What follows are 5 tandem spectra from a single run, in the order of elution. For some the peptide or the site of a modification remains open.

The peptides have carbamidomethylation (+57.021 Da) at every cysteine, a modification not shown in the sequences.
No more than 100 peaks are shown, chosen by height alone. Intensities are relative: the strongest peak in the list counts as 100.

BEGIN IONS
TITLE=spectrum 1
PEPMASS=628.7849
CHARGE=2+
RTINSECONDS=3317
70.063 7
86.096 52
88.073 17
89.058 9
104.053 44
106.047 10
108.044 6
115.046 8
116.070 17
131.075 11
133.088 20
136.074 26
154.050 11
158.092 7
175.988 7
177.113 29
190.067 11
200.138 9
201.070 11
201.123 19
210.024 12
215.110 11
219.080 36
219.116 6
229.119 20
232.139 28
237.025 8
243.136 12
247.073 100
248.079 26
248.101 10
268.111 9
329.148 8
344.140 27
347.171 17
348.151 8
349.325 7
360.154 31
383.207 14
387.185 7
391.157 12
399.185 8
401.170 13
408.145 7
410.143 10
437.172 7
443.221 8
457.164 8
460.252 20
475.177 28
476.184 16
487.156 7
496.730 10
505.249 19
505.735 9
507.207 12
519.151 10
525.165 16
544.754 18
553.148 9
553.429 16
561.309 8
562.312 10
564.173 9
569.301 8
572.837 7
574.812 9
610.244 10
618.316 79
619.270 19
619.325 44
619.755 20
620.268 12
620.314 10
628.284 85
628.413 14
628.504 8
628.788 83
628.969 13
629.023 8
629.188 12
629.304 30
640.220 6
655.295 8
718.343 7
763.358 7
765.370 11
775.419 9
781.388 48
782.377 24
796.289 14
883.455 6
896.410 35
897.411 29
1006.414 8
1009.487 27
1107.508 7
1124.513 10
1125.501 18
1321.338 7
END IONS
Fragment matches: y2 +GR (232.14) | y3 +D (347.17) | y4 +L (460.25) | y5 +T (561.31) | y6 +G (618.32) | y7 +Y (781.39) | y8 +D (896.41) | y9 +L (1009.49) | y9^2 (505.25) | y10 +D (1124.51) | b2 +MD (247.07) | b3 +L (360.15) | b4 +D (475.18) | y1-NH3 (158.09) | y2-NH3 (215.11) | y4-NH3 (443.22) | y7-H2O (763.36) | y9-NH3^2 (496.73) | y10-NH3 (1107.51) | b4-H2O (457.16) | b9-H2O (1006.41) | a2 (219.08) | prec-H2O^2 (619.27) | prec^2 (628.28) | internal DL-CO (201.12) | internal DL (229.12) | internal GTLD (387.19) | internal DLDY (507.21) | imm. L/I (86.10) | imm. M (104.05) | imm. Y (136.07) | b2 M+1 (248.08) | b4 M+1 (476.18) | y5 M+1 (562.31) | y6 M+1 (619.33) | prec^2 M+1 (628.79) | y8 M+1 (897.41)
Shortlist:
1) MDLDYGTLDGR with an M+1 precursor	99%
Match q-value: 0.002 | Organism: Haloferax mediterranei | Measured neutral mass: 1255.555 Da (M+1 peak)

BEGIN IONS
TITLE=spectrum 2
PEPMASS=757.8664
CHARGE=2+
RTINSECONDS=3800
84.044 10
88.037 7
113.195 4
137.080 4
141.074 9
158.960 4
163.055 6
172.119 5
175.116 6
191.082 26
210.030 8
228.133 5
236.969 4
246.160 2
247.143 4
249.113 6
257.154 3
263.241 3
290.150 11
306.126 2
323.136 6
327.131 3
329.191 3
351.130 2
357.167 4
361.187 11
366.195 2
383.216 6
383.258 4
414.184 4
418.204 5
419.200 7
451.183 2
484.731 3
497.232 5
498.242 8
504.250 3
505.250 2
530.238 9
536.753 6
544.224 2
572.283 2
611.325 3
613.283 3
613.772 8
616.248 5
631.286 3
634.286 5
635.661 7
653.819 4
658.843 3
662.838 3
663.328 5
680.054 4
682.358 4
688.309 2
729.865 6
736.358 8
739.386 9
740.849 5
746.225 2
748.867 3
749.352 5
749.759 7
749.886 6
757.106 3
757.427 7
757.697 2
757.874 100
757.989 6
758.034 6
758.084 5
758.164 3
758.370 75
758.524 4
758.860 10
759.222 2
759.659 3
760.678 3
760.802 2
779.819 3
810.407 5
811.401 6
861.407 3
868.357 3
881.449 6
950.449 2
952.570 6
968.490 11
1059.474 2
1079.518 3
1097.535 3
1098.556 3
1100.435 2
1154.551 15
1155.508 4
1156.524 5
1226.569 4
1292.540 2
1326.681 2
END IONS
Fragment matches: y1 +R (175.12) | y2 +A (246.16) | y3 +H (383.22) | y4 +D (498.24) | y5 +L (611.33) | y6 +A (682.36) | y7 +G (739.39) | y8 +A (810.41) | y9 +A (881.45) | y10 +S (968.49) | y11 +E (1097.54) | y12 +G (1154.55) | y14^2 +VA (662.84) | b1 +[Carbamyl]-F (191.08) | b2 +V (290.15) | b3 +A (361.19) | b4 +G (418.20) | b6 +ES (634.29) | y3-NH3 (366.20) | y11-H2O (1079.52) | y14-H2O^2 (653.82) | prec-H2O^2 (748.87) | prec-NH3^2 (749.35) | prec^2 (757.87) | internal VAG (228.13) | imm. E-H2O (84.04)
Shortlist:
1) [Carbamyl]-FVAGESAAGALDHAR	90%
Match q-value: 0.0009 | Organism: Haloferax mediterranei | Measured neutral mass: 1513.718 Da

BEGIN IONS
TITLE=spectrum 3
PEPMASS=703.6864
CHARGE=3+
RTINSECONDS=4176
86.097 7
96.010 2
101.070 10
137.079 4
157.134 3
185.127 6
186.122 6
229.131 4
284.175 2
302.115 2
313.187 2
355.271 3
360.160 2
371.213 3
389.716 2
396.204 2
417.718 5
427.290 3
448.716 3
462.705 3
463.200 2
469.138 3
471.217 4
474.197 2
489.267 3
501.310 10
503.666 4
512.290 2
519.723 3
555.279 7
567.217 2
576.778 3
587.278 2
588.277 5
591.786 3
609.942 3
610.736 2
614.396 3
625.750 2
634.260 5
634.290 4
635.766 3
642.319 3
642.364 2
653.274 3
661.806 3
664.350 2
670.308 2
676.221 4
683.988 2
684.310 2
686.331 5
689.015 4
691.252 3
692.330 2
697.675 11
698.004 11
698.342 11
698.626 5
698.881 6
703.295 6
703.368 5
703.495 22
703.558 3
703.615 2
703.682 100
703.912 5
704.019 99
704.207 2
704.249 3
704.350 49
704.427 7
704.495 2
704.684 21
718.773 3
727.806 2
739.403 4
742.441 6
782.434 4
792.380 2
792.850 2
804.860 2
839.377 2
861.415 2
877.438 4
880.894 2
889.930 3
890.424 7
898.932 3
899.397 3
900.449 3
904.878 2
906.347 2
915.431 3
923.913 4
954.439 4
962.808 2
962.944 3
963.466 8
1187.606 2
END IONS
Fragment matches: y4 (501.31) | y5 +L (614.40) | y11^2 (670.31) | y15^2 (898.93) | b2 +AI (185.13) | b3 +Q (313.19) | b9^2 (519.72) | b12^2 +IDT (684.31) | b14^2 +QL (804.86) | b15^2 +I (861.42) | y11-NH3^2 (661.81) | y15-H2O^2 (889.93) | y15-NH3^2 (890.42) | y16-NH3^2 (954.44) | a2 (157.13) | prec-H2O^3 (697.68) | prec^3 (703.68) | imm. L/I (86.10) | imm. Q (101.07) | prec-H2O^3 M+1 (698.00) | prec-H2O^3 M+2 (698.34) | prec^3 M+1 (704.02) | prec^3 M+2 (704.35) | prec^3 M+3 (704.68)
Shortlist:
1) AIQTLKDDDIDTQLINVR and a calcium ion in place of two protons (+37.947 Da), position not fixed by the fragments	40%
Measured neutral mass: 2108.037 Da

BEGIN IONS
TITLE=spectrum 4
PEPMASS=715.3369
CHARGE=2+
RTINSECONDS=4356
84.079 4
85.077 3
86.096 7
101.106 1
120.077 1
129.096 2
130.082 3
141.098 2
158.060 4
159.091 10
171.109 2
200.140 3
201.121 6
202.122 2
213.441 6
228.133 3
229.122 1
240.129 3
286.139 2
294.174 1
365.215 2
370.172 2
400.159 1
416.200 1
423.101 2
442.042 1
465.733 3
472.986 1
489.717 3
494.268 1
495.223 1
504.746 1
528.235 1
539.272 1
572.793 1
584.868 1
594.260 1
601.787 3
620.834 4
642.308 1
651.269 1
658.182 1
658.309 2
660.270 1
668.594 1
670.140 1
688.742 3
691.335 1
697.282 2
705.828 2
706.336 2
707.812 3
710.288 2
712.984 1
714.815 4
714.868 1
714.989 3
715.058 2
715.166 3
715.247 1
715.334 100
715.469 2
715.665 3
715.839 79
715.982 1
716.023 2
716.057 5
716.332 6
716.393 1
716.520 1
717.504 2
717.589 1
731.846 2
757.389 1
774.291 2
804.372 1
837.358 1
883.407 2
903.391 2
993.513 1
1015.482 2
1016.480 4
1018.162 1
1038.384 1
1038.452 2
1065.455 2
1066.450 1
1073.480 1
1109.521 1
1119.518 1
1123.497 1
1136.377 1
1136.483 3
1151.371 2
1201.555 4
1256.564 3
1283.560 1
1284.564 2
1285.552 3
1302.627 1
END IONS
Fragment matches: y2 +FK (294.17) | y3 +A (365.22) | y9 (1015.48) | y10 +W (1201.56) | b2 +DI (229.12) | b9 (1065.46) | b10 +A (1136.48) | b11 +F (1283.56) | a2 (201.12) | prec-H2O^2 (706.34) | prec^2 (715.33) | imm. L/I (86.10) | imm. K (101.11) | imm. W (159.09) | a2 M+1 (202.12) | prec^2 M+1 (715.84) | b9 M+1 (1066.45)
Shortlist:
1) DIWLNSANEAFK + a sodium ion in place of a proton (+21.982 Da) (site open)	45%
Measured neutral mass: 1428.659 Da

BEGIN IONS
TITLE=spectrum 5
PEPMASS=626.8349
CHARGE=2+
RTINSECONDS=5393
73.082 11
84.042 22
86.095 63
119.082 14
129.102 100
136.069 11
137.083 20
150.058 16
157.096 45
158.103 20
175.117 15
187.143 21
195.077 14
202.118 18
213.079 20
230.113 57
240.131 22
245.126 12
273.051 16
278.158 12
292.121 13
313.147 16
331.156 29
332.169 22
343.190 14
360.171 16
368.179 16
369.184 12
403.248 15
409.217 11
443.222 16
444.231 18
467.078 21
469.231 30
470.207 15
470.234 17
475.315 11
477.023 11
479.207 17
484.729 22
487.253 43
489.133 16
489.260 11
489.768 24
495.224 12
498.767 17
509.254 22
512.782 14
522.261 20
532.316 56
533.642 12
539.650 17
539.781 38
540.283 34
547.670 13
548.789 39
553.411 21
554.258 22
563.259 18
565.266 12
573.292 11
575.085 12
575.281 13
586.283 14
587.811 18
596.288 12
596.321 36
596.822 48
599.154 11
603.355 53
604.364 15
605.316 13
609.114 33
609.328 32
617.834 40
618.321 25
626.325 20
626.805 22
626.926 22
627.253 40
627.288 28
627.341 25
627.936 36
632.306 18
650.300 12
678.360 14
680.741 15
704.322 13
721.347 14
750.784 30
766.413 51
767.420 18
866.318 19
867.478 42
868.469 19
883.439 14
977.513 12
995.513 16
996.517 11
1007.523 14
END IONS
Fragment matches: y1 +R (175.12) | y4 +PFL (532.32) | y5 +A (603.36) | y6 +Y (766.41) | y7 +T (867.48) | y8 +Q (995.51) | y9^2 +T (548.79) | b1 +[Carbamyl]-L (157.10) | b4 +TQT (487.25) | b5 +Y (650.30) | b6 +A (721.35) | y8-H2O (977.51) | y8-H2O^2 (489.26) | y9-H2O^2 (539.78) | b2-H2O (240.13) | b4-H2O (469.23) | b5-H2O (632.31) | b6-NH3 (704.32) | a1 (129.10) | prec-H2O^2 (617.83) | prec-NH3^2 (618.32) | internal TQT-H2O (313.15) | internal TQT (331.16) | imm. L/I (86.10) | b4-H2O M+1 (470.23) | y9-H2O^2 M+1 (540.28) | y5 M+1 (604.36) | y6 M+1 (767.42) | y8 M+1 (996.52)
Shortlist:
1) [Carbamyl]-LTQTYAPFLR	90%
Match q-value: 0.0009 | Organism: Haloferax mediterranei | Measured neutral mass: 1251.655 Da

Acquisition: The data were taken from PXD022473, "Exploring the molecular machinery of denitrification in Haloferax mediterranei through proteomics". Taxon: Haloferax mediterranei ATCC 33500. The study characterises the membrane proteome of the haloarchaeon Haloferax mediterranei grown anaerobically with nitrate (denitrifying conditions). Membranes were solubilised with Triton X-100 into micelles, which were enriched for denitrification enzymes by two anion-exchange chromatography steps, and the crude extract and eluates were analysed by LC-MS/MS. Sample details: strain: R-4 (ATCC 33500); material: membrane fraction (detergent micelles); genotype: wild type; treatment: anaerobic with 50 mM nitrate (denitrifying); time: 6 days anaerobic incubation; medium: 20% salt water with 0.5% yeast extract; extract: Triton X-100 solubilised membrane proteins; method: reversed-phase peptide LC, positive ESI QTOF, Auto MS/MS. Protein cleavage by trypsin. MS/MS fragmentation: CID.